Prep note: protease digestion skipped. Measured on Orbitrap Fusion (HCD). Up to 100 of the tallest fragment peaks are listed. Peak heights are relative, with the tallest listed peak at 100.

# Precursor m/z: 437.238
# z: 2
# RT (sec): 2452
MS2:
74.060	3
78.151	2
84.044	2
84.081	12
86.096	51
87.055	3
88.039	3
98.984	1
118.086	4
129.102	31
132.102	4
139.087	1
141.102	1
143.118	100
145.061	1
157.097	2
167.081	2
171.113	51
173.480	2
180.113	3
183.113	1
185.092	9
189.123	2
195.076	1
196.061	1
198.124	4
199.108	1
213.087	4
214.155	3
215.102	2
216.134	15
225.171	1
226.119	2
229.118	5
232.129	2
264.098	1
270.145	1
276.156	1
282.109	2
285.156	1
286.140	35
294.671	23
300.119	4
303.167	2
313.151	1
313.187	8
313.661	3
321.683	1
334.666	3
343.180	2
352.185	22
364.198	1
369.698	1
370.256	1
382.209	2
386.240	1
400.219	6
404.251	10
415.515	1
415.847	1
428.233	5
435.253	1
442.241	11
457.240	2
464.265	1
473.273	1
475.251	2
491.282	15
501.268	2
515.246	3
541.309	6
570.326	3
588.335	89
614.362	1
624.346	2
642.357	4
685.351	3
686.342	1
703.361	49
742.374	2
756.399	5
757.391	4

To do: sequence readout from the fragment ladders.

Precursor m/z = 437.238, charge = 2+, neutral mass = 872.461 Da.

y fragments, read from the C-terminus, starting with one water and one proton (19.018):
y1 132.102: +113.084 = L/I
y2 189.123: +57.021 = G
y3 276.156: +87.033 = S
y4 404.251: +128.095 = K
y5 491.282: +87.031 = S
y6 588.335: +97.053 = P
y7 703.361: +115.026 = D
Step from the last y ion to MH+: 170.11 = possibly A + V, or G + L/I (order not shown)

Starting from a proton (1.007), the b series reads from the N-terminus:
b2 171.113: +170.106 = possibly A + V, or G + L/I (order not shown)
b3 286.140: +115.027 = D
b ion 685.351: +399.211 = a gap (residues unknown)
b ion 742.374: +57.023 = G
Remaining mass between the last b ion and MH+ - H2O: 113.08 = L/I

These singly charged ions give only part of the sequence: <gap 170.106>DPSKSGL. L = Leu or Ile.

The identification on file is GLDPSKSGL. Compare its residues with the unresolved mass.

GL accounts for the 170.106 gap (calc. 170.106).
The peptide's calculated mass is 872.460 Da.

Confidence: 0.99
Peak assignments: 84.081 (imm. K-NH3) | 86.096 (imm. L/I) | 88.039 (imm. D) | 132.102 (y1) | 143.118 (a2) | 145.061 (internal-SG) | 157.097 (internal-PS-CO) | 167.081 (internal-PS-H2O) | 171.113 (b2) | 185.092 (internal-PS) | 189.123 (y2) | 198.124 (internal-SK-H2O) | 213.087 (internal-DP) | 216.134 (internal-SK) | 229.118 (internal-LD) | 276.156 (y3) | 282.109 (internal-DPS-H2O) | 285.156 (internal-SKS-H2O) | 286.140 (b3) | 294.671 (y6 2+) | 300.119 (internal-DPS) | 303.167 (internal-SKS) | 313.187 (internal-PSK) | 334.666 (b7-NH3 2+) | 343.180 (b7 2+) | 352.185 (y7 2+) | 386.240 (y4-H2O) | 400.219 (internal-PSKS) | 404.251 (y4) | 428.233 (parent-H2O 2+) | 457.240 (internal-PSKSG) | 473.273 (y5-H2O) | 491.282 (y5) | 570.326 (y6-H2O) | 588.335 (y6) | 685.351 (b7) | 686.342 (y7-NH3) | 703.361 (y7) | 742.374 (b8)